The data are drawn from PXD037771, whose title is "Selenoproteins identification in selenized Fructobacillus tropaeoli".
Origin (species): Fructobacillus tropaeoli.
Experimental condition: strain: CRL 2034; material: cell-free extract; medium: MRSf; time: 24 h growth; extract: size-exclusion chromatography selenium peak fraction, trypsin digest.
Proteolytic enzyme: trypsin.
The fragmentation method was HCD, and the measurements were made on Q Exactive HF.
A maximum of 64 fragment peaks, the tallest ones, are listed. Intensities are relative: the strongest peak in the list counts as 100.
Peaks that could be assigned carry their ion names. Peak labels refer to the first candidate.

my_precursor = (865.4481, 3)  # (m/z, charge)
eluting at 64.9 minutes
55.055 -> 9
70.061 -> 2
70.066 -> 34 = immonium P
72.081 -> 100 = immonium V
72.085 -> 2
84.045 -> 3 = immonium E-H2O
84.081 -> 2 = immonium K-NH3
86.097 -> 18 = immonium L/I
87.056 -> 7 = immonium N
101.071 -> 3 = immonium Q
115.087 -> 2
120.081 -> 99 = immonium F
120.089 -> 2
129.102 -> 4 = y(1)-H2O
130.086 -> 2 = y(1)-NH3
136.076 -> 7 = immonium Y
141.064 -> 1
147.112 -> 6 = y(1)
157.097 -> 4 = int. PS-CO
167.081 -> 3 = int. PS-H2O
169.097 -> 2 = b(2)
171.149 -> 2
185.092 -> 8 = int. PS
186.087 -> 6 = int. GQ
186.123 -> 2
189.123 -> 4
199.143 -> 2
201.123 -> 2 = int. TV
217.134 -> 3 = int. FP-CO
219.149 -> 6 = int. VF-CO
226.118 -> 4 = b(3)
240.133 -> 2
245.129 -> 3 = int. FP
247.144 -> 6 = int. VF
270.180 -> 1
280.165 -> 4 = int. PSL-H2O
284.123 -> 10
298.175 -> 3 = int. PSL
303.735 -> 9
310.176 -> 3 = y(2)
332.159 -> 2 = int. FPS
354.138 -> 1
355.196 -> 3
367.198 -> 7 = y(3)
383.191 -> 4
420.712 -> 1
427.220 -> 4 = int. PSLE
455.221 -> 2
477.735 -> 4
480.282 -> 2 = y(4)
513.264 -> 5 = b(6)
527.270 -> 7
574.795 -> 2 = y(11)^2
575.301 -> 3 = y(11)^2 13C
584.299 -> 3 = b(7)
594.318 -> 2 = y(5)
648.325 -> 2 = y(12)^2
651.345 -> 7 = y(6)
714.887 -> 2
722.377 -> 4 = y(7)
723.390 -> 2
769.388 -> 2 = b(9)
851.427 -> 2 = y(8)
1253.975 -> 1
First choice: APGSTVAGQANVFVFPSLEAGNIGYK
Certainty: 99%
Mods: none
Chemical formula: C118H180N30O36
Calculated monoisotopic mass: 2593.3177 Da
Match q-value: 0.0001
Neutral mass: 2593.322 Da
Residues whose order the peaks leave open: A1-P2, S4-V6, G8-Q9, A10-V14, P16-L18